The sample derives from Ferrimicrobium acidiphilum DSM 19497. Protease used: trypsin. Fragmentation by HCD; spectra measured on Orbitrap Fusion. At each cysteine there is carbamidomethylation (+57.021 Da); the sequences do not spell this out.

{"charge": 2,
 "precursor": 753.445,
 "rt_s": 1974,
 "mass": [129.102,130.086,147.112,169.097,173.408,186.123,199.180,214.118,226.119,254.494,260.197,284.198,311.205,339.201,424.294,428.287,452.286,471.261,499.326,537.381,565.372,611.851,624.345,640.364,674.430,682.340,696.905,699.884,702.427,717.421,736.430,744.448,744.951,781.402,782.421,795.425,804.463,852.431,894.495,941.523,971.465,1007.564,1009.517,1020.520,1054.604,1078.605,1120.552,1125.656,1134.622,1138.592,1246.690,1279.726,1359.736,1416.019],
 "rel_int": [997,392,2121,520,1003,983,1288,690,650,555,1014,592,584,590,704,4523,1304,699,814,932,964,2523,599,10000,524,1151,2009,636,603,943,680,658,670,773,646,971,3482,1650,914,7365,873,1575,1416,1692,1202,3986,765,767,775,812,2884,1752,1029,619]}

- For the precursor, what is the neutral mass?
  Applying (m/z − 1.00728) × 2 yields 1504.875 Da.

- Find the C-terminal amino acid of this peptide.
  Lysine [K].

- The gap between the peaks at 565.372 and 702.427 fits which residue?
  A residue mass of 137.059, that of histidine (H), matches the observed gap of 137.055.

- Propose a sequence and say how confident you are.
  - LLGPALHSAFAPAIK, 0.99

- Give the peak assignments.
  * 147.112 = y1
* 260.197 = y2
* 428.287 = y4
* 499.326 = y5
* 717.421 = y7
* 804.463 = y8
* 941.523 = y9
* 471.261 = y9++
* 1054.604 = y10
* 1125.656 = y11
* 611.851 = y12++
* 1279.726 = y13
* 640.364 = y13++
* 696.905 = y14++
* 284.198 = b3
* 452.286 = b5
* 565.372 = b6
* 702.427 = b7
* 1007.564 = b10
* 1078.605 = b11
* 1246.690 = b13
* 129.102 = y1-H2O
* 130.086 = y1-NH3
* 199.180 = a2
* 424.294 = a5
* 674.430 = a7
* 744.448 = p-H2O++
* 169.097 = int(PA)
* 226.119 = int(GPA)
* 339.201 = int(LGPA)
* 744.951 = p-H2O++ isotope